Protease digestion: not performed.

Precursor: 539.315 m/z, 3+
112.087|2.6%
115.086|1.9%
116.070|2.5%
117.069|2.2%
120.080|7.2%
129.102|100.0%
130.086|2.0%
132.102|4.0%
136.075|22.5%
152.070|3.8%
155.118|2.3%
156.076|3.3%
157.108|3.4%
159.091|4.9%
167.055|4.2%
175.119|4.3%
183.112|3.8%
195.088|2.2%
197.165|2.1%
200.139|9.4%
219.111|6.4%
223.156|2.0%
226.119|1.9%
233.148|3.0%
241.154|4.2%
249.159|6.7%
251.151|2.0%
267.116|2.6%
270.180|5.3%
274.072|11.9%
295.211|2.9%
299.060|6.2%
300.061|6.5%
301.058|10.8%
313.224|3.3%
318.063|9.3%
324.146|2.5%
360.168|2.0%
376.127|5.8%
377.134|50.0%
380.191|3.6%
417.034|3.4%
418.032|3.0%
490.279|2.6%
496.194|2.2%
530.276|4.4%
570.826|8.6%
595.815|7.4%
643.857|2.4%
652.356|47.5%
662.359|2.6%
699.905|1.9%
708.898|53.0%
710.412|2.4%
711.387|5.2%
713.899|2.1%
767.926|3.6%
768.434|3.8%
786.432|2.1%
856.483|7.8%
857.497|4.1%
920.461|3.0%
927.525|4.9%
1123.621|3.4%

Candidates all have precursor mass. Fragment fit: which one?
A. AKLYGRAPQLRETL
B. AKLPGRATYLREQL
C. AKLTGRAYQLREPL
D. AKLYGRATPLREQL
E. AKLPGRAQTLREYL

Option A.

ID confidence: 0.99
Matched peaks: R-NH3 immonium at 112.087, y1 at 132.102, Y immonium at 136.075, b2-NH3 at 183.112, b2 at 200.139, y2 at 233.148, b3-H2O at 295.211, b3 at 313.224, internal LYGR at 490.279, y10(2+) at 570.826, y11(2+) at 652.356, y12(2+) at 708.898, y7 at 856.483, b8 at 857.497, y8 at 927.525, y10-NH3 at 1123.621